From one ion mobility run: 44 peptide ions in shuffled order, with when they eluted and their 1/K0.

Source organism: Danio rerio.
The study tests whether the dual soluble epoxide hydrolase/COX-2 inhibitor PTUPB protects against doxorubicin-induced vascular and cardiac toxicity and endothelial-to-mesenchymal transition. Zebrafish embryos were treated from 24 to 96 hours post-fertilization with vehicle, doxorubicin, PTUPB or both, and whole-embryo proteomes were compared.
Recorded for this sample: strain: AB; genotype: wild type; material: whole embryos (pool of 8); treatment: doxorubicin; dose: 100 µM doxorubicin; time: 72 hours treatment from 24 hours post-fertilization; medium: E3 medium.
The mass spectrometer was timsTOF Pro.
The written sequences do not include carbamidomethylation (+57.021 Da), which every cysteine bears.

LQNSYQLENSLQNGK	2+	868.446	57.3	1.049
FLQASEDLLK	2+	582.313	67.3	0.899
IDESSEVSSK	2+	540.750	19.2	0.822
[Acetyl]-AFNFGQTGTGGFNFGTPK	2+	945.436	65.1	1.149
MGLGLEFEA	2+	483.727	66.4	0.796
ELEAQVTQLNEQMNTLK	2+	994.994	64.5	1.129
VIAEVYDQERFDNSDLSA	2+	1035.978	64.2	1.121
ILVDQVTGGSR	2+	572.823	59.7	0.836
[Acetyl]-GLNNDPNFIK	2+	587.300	48.5	0.864
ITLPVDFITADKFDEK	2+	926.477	68.6	1.183
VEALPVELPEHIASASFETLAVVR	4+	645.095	69.1	0.935
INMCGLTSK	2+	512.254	60.1	0.825
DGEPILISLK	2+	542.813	65.2	0.845
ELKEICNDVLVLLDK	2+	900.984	68.6	1.111
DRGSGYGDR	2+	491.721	60.5	0.780
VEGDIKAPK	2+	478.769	20.7	0.810
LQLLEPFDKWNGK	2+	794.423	68.8	1.037
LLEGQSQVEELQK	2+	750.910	58.3	0.999
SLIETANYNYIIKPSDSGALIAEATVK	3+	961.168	68.0	0.999
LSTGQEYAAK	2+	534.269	21.5	0.833
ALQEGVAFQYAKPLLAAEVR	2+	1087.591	68.1	1.310
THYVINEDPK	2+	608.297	67.6	0.898
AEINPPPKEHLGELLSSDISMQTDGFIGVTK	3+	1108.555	69.7	1.069
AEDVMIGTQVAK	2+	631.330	59.2	0.896
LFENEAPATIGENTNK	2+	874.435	59.9	1.043
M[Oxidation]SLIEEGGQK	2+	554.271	24.6	0.835
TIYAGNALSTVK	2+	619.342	63.8	0.905
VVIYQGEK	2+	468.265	25.4	0.811
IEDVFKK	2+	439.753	26.0	0.754
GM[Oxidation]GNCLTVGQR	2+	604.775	23.6	0.868
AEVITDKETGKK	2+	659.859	18.2	0.905
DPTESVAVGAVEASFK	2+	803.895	64.6	1.016
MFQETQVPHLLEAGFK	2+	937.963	68.6	1.202
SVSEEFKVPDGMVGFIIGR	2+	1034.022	68.8	1.173
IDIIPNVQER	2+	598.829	67.0	0.866
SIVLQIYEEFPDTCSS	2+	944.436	65.6	1.094
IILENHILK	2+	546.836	68.9	0.876
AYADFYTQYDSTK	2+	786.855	59.8	1.001
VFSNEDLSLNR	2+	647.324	61.8	0.906
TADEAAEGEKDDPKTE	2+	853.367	18.4	1.055
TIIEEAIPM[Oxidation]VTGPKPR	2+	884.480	67.8	1.158
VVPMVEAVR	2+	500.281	67.2	0.811
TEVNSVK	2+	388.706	15.7	0.729
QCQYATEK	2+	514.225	16.6	0.824